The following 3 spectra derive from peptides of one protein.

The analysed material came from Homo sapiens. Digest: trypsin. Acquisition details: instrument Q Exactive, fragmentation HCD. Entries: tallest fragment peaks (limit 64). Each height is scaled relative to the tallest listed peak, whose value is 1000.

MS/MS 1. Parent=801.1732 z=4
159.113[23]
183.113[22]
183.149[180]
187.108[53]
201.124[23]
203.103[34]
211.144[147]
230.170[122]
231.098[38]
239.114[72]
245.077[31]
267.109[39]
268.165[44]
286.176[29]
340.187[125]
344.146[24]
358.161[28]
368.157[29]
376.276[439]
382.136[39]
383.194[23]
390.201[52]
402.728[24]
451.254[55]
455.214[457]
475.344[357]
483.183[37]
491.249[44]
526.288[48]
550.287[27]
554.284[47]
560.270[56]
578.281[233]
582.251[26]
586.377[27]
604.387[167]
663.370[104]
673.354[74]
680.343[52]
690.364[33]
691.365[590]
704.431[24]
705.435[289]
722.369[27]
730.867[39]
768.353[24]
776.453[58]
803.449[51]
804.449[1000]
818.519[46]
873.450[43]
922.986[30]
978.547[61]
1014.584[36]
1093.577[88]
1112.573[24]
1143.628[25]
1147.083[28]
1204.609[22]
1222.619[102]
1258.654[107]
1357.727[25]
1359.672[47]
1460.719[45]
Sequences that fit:
1) [+229.1629]-C[+57.0215]TSLLPLEDVVSVVTHEDC[+57.0215]ITEVK[+229.1629]	0.99
Labelled peaks:
ion	m/z
y1 +K[+229.1629]	376.28
y2 +V	475.34
y3 +E	604.39
y4 +T	705.44
y5 +I	818.52
y6 +C[+57.0215]	978.55
y7 +D	1093.58
y8 +E	1222.62
y9 +H	1359.67
y9++	680.34
y10 +T	1460.72
y10++	730.87
y13++ +SVV	873.45
y14++ +V	922.99
b1 +[+229.1629]-C[+57.0215]	390.20
b2 +T	491.25
b3 +S	578.28
b4 +L	691.37
b5 +L	804.45
b7 +PL	1014.58
b8 +E	1143.63
b9 +D	1258.65
b10 +V	1357.73
b18++	1112.57
y3-H2O	586.38
y8-H2O	1204.61
b3-H2O	560.27
b4-H2O	673.35
a3	550.29
a4	663.37
a5	776.45
internal VS-CO	159.11
internal SL-H2O	183.11
internal LP-CO	183.15
internal VS	187.11
internal SL	201.12
internal TE-CO	203.10
internal LP	211.14
internal TE	231.10
internal TH	239.11
internal ED	245.08
internal HE	267.11
internal VVS-H2O	268.17
internal VVS	286.18
internal PLE	340.19
internal EDV	344.15
internal LED	358.16
internal THE	368.16
internal HED	382.14
internal PLED	455.21
internal THED	483.18
internal PLEDV	554.28
intact tag	230.17

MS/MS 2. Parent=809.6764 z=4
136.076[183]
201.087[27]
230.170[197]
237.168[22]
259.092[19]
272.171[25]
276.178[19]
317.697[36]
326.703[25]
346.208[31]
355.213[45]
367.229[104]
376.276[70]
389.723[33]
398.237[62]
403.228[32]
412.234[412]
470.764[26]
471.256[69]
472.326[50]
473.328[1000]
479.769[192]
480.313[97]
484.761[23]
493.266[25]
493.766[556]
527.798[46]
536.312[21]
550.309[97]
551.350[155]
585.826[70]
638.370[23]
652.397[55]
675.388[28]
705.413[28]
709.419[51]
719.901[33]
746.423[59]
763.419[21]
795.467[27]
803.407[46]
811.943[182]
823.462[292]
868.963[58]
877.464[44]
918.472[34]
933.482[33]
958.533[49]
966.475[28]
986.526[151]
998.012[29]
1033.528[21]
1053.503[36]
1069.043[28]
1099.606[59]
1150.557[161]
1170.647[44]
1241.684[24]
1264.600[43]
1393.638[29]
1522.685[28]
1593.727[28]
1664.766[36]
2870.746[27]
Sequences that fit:
1) [+229.1629]-HLATGNYLAAEENPSYK[+229.1629]GDASDPK[+229.1629]	0.99
Labelled peaks:
ion	m/z
y1 +K[+229.1629]	376.28
y2 +P	473.33
y2++	237.17
y4 +SD	675.39
y5 +A	746.42
y7 +GD	918.47
y8++ +K[+229.1629]	638.37
y9++ +Y	719.90
y10++ +S	763.42
y11++ +P	811.94
y12++ +N	868.96
y13++ +E	933.48
y14++ +E	998.01
y15++ +A	1033.53
y16++ +A	1069.04
b1 +[+229.1629]-H	367.23
b2 +L	480.31
b3 +A	551.35
b3++	276.18
b4 +T	652.40
b4++	326.70
b5 +G	709.42
b5++	355.21
b6 +N	823.46
b6++	412.23
b7 +Y	986.53
b7++	493.77
b8 +L	1099.61
b8++	550.31
b9 +A	1170.65
b9++	585.83
b10 +A	1241.68
b4-H2O++	317.70
b5-H2O++	346.21
b6-H2O++	403.23
b7-H2O++	484.76
a6	795.47
a7	958.53
internal AE	201.09
internal EE	259.09
internal PSYK[+229.1629]	705.41
internal PSYK[+229.1629]GD	877.46
imm(Y)	136.08
intact tag	230.17

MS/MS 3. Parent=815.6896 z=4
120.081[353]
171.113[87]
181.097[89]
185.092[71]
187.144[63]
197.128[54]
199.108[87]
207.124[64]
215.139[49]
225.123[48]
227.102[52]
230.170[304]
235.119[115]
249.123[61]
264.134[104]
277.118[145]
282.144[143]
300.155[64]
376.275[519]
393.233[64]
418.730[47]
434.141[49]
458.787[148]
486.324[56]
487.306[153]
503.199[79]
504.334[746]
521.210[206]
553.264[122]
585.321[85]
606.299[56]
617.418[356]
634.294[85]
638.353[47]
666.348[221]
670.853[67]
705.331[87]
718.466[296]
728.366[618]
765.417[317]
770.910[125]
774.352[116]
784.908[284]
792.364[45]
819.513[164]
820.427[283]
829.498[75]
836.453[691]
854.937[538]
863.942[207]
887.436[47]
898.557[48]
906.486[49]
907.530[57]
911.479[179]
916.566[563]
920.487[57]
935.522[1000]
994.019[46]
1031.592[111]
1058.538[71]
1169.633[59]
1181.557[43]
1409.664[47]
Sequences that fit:
1) [+229.1629]-YC[+57.0215]LVAVPHGNDIASLFELDPTTLQK[+229.1629]	0.99
Labelled peaks:
ion	m/z
y1 +K[+229.1629]	376.28
y2 +Q	504.33
y3 +L	617.42
y4 +T	718.47
y5 +T	819.51
y6 +P	916.57
y6++	458.79
y7 +D	1031.59
b1 +[+229.1629]-Y	393.23
b2 +C[+57.0215]	553.26
b3 +L	666.35
b4 +V	765.42
b5 +A	836.45
b6 +V	935.52
b8 +PH	1169.63
b8++	585.32
b10++ +GN	670.85
b11++ +D	728.37
b12++ +I	784.91
b13++ +A	820.43
b14++ +S	863.94
b15++ +L	920.49
b16++ +F	994.02
b17++ +E	1058.54
y2-H2O	486.32
y2-NH3	487.31
y6-H2O	898.56
b14-H2O++	854.94
b15-H2O++	911.48
a3	638.35
a6	907.53
internal VA	171.11
internal PT-H2O	181.10
internal TL-CO	187.14
internal VP	197.13
internal PT	199.11
internal PH-CO	207.12
internal TL	215.14
internal PH	235.12
internal FE-CO	249.12
internal FE	277.12
internal DIA	300.16
internal PHGND	521.21
internal PHGNDI	634.29
imm(F)	120.08
intact tag	230.17

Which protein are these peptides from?
Inositol 1,4,5-trisphosphate-gated calcium channel ITPR3 (ITPR3, Q14573).